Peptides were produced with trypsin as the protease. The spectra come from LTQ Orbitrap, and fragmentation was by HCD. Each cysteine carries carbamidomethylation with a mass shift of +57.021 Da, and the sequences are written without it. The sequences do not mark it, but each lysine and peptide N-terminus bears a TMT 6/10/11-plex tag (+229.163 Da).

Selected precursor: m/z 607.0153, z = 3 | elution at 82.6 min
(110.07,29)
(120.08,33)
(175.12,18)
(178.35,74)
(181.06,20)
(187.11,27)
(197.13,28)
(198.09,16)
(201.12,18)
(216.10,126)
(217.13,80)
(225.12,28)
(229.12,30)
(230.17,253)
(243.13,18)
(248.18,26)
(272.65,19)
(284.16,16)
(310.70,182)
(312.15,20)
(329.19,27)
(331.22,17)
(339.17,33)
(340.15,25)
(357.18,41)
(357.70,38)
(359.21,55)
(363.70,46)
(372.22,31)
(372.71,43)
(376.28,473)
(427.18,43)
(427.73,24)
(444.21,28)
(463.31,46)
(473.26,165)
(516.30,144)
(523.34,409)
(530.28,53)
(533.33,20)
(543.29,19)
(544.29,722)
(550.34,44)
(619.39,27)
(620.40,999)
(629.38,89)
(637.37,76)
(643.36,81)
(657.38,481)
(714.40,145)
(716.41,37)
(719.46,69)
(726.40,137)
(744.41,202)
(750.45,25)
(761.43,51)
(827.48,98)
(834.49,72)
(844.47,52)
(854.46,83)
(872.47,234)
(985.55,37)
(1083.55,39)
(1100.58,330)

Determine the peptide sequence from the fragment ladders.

Precursor neutral mass is 1818.024 Da (m/z 607.0153, charge state 3+).

Take water plus a proton (19.018) as the start and read the y series from the C-terminus:
y1 376.28: +357.26 = K(+229.16)
y2 523.34: +147.06 = F
y3 620.40: +97.06 = P
y4 719.46: +99.06 = V
y5 834.49: +115.03 = D
Gap between the last y ion and the whole peptide (MH+): 984.54 = a gap, left open

b ions in order from the N-terminus, measured from a proton (1.007):
b1 359.21: +358.20 = E with the terminal +229.16
b2 473.26: +114.05 = N
b3 544.29: +71.03 = A
b4 657.38: +113.09 = L/I
b5 744.41: +87.03 = S
b6 872.47: +128.06 = Q
b7 985.55: +113.08 = L/I
b8 1100.58: +115.03 = D

The assignment is ENALSQLDVPFK, and calculation gives its mass as 1818.029 Da. Telling L from I takes more than these masses.

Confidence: firm, 99%
Assigned peaks:
y1+ 376.28
y2+ 523.34
y3+ 620.40
y3++ 310.70
y4+ 719.46
y5+ 834.49
b1+ 359.21
b2+ 473.26
b3+ 544.29
b4+ 657.38
b5+ 744.41
b6+ 872.47
b7+ 985.55
b8+ 1100.58
b5-H2O+ 726.40
b6-H2O+ 854.46
b8-NH3+ 1083.55
a1+ 331.22
a3+ 516.30
a4+ 629.38
a5+ 716.41
a6+ 844.47
internal VP 197.13
internal SQ-H2O 198.09
internal LS 201.12
internal SQ 216.10
internal LD 229.12
internal DVP 312.15
internal QLD 357.18
internal SQLD 444.21
immonium F 120.08
whole tag 230.17